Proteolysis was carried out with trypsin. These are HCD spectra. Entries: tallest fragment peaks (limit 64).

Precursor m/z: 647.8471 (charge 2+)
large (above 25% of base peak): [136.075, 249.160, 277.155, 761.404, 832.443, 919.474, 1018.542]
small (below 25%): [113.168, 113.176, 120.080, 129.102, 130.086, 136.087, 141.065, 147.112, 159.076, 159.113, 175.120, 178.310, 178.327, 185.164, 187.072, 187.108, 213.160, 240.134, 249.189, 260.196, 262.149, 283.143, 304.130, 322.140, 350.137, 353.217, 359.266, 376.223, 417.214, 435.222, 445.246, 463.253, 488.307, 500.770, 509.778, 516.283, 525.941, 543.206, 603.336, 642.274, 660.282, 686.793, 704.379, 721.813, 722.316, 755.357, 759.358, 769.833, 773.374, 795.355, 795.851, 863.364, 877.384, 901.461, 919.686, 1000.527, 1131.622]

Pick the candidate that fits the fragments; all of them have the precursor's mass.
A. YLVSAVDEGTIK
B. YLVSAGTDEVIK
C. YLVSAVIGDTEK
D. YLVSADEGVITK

The answer is B. Looking at matched b and y ions, we get 11 for A, 15 for B, 10 for C and 10 for D.

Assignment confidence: 0.99
Explained peaks: 129.10 is y1-H2O, 130.09 is y1-NH3, 136.08 is immonium Y, 141.07 is SA-H2O internal, 147.11 is y1, 159.08 is SA internal, 159.11 is VS-CO internal, 185.16 is LV-CO internal, 187.11 is VS internal, 213.16 is LV internal, 249.16 is a2, 260.20 is y2, 277.16 is b2, 359.27 is y3, 376.22 is b3, 445.25 is b4-H2O, 463.25 is b4, 488.31 is y4, 500.77 is y10-H2O²⁺, 509.78 is y10²⁺, 516.28 is b5-H2O, 603.34 is y5, 704.38 is y6, 761.40 is y7, 832.44 is y8, 901.46 is y9-H2O, 919.47 is y9, 1000.53 is y10-H2O, 1018.54 is y10, 1131.62 is y11